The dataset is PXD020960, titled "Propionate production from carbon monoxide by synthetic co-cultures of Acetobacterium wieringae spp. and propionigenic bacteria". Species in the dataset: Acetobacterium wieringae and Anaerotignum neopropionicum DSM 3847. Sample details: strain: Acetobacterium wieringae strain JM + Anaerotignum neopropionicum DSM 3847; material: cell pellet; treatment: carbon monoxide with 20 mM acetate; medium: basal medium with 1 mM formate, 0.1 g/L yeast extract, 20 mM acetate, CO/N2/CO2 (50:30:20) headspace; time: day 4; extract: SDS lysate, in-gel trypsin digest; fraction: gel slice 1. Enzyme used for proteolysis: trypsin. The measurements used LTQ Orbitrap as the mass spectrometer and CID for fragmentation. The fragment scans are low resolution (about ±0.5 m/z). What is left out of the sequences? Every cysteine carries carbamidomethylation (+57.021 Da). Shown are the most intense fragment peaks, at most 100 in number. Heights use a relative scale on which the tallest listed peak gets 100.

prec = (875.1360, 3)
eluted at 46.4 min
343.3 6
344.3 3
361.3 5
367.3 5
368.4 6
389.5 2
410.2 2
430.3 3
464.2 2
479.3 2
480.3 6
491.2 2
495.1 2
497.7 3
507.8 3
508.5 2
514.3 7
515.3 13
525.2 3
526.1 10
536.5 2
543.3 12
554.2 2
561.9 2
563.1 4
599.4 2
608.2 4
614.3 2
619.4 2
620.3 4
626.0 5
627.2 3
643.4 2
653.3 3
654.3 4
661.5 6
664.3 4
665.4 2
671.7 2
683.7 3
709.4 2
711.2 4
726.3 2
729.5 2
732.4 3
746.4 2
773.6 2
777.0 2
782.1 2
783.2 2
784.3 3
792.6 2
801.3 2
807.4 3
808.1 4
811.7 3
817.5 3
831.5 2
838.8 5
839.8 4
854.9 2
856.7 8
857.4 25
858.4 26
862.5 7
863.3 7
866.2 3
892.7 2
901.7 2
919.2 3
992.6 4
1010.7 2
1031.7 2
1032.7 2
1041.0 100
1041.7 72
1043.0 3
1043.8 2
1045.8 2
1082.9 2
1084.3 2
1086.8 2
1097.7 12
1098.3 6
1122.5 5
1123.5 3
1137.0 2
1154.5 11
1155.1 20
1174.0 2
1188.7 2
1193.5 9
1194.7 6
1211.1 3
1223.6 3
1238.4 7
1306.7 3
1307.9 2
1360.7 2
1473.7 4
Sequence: SDINLPFITATAEGPQHLELSLTR (99%)
Calculated monoisotopic mass: 2622.3653 Da; Mass error: +7.9 ppm; Neutral mass: 2622.386 Da; Order not fixed by the main ion series: S1-I3, T9-G14, P15-R24
Ion assignments: 430.3 b4; 515.3 a5; 526.1 b5-NH3; 543.3 b5; 862.5 y16++; 919.2 y17++; 992.6 y18++; 1041.0 y19++; 1097.7 y20++; 1154.5 y21++; 1193.5 y10; 1194.7 y10 13C